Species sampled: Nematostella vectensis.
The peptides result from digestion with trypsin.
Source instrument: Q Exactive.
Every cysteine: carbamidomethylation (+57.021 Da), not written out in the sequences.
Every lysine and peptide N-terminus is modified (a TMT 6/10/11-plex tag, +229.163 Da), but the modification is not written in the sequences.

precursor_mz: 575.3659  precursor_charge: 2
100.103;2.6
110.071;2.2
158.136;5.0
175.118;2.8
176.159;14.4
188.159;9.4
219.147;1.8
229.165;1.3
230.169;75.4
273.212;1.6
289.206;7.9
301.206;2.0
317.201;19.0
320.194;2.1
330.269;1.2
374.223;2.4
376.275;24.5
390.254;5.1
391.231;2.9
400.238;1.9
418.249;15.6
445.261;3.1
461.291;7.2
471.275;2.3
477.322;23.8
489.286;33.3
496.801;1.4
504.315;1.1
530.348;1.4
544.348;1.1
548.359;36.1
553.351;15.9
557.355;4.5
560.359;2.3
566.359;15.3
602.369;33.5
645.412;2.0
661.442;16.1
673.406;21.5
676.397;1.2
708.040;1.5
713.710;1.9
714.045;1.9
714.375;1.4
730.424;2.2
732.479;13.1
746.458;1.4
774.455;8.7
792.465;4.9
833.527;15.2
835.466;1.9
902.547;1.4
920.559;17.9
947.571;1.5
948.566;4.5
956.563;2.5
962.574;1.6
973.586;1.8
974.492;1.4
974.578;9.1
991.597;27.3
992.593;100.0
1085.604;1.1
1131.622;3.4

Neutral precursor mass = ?
The calculation (m/z − 1.00728) × 2 returns 1148.717 Da.

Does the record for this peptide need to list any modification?
No, there is none to report.

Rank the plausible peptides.
STAIATK
Reliability: confident, 99%
Runners-up: none

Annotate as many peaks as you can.
230.17: intact tag, 289.21: a1, 317.20: b1, 376.28: y1, 390.25: a2, 400.24: b2-H2O, 418.25: b2, 461.29: a3, 471.28: b3-H2O, 477.32: y2, 489.29: b3, 530.35: y3-H2O, 548.36: y3, 566.36: p-H2O(2+), 602.37: b4, 645.41: a5, 661.44: y4, 673.41: b5, 732.48: y5, 746.46: a6, 774.46: b6, 833.53: y6